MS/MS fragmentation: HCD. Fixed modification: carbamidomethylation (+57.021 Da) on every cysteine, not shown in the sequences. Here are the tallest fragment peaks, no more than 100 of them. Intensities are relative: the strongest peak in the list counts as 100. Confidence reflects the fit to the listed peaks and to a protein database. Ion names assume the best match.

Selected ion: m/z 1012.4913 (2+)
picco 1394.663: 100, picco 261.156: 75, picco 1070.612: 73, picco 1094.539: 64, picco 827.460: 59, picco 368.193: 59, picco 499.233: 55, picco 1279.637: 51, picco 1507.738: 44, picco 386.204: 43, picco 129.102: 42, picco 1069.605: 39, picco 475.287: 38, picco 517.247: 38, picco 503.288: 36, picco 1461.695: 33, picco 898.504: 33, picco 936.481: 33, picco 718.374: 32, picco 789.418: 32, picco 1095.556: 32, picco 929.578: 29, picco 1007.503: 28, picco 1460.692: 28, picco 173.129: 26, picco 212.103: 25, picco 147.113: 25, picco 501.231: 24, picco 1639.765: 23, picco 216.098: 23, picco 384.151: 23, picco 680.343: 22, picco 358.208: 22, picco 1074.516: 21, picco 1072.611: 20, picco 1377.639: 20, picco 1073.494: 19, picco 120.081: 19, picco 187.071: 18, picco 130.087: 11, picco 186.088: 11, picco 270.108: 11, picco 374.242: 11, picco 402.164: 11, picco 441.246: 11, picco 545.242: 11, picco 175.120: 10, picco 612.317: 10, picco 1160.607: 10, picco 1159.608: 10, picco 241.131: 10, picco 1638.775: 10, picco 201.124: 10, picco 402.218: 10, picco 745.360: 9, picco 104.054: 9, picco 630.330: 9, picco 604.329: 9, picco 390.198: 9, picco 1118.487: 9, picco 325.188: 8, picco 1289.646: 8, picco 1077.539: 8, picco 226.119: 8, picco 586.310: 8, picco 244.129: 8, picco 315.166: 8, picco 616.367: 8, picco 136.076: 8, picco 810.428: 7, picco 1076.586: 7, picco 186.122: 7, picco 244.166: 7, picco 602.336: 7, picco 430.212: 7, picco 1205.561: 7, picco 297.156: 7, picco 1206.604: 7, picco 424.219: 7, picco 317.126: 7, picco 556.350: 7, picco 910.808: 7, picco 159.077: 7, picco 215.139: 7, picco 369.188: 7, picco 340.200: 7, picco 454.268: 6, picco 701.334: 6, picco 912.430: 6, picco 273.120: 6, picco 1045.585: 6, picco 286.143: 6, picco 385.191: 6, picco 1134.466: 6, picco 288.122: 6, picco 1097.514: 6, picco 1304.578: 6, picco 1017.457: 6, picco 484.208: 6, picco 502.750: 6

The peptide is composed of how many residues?
20 amino acid residues.

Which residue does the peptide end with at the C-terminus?
Lysine, written K.

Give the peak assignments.
147.113 = y(1); 261.156 = y(2); 374.242 = y(3); 475.287 = y(4); 604.329 = y(5); 718.374 = y(6); 789.418 = y(7); 936.481 = y(8); 1007.503 = y(9); 1094.539 = y(10); 1279.637 = y(12); 1394.663 = y(13); 1507.738 = y(14); 1638.775 = y(15); 912.430 = y(18)++; 201.124 = b(2); 315.166 = b(4); 386.204 = b(5); 517.247 = b(6); 630.330 = b(7); 745.360 = b(8); 1017.457 = b(11); 129.102 = y(1)-H2O; 130.087 = y(1)-NH3; 244.129 = y(2)-NH3; 586.310 = y(5)-H2O; 701.334 = y(6)-NH3; 1077.539 = y(10)-NH3; 1205.561 = y(11)-NH3; 1377.639 = y(13)-NH3; 297.156 = b(4)-H2O; 368.193 = b(5)-H2O; 499.233 = b(6)-H2O; 612.317 = b(7)-H2O; 173.129 = a(2); 358.208 = a(5); 602.336 = a(7); 159.077 = internal-SA; 186.088 = internal-GQ; 215.139 = internal-TL; 216.098 = internal-QS; 273.120 = internal-GQS; 317.126 = internal-GGAM; 104.054 = Imm-M; 120.081 = Imm-F

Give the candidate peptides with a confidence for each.
SLGGAMIDGQSAFANETLNK
Match probability: 0.99

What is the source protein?
YTH domain-containing family protein 2 (YTHDF2, Q9Y5A9), residues 159 to 178.